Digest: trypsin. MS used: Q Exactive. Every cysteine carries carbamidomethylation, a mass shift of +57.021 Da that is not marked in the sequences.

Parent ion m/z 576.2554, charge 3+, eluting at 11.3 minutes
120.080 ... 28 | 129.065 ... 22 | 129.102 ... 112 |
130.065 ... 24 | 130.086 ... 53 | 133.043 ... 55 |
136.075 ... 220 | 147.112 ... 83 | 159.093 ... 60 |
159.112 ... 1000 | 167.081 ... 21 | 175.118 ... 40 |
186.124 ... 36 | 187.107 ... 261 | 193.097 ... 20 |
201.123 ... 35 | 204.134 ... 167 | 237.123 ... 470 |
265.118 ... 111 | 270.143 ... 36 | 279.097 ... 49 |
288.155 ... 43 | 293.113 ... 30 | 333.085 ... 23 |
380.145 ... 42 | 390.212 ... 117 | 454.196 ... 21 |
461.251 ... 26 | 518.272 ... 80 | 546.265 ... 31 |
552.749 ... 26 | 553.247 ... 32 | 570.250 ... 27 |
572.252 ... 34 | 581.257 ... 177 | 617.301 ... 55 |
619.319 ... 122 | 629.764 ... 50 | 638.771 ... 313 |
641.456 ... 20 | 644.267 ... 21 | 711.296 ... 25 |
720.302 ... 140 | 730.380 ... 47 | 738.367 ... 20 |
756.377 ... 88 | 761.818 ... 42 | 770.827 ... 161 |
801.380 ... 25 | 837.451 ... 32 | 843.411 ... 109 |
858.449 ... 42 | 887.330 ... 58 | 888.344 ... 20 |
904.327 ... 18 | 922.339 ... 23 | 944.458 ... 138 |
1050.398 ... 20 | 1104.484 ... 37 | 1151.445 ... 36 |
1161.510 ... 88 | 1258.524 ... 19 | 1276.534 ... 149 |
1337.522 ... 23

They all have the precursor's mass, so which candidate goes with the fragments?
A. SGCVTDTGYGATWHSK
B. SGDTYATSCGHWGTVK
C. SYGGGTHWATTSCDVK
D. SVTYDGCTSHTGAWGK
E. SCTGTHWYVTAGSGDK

SVTYDGCTSHTGAWGK, option D. Compare the matched b and y ions: 1 for A, 2 for B, 1 for C, 19 for D and 1 for E.

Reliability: high
Marked peaks:
159.112	a2
237.123	TY-CO internal
638.771	y12++
187.107	b2
136.075	imm Y
581.257	y11++
204.134	y2
770.827	y14++
1276.534	y12
720.302	y13++
944.458	y9
619.319	y6
390.212	y3
129.102	y1-H2O
265.118	TY internal
843.411	y8
756.377	y7
1161.510	y11
147.112	y1
518.272	y5
159.093	imm W
133.043	imm C(cam)
130.086	y1-NH3
629.764	y12-H2O++
279.097	YD internal
288.155	b3
380.145	TYD internal
761.818	y14-H2O++
1104.484	y10
186.124	y2-H2O
270.143	b3-H2O
201.123	VT internal
572.252	y11-H2O++
553.247	y10++ isotope
570.250	precursor-H2O+++
552.749	y10++
461.251	y4
711.296	y13-H2O++
333.085	DGC internal
129.065	GA internal
738.367	y7-H2O
1258.524	y12-H2O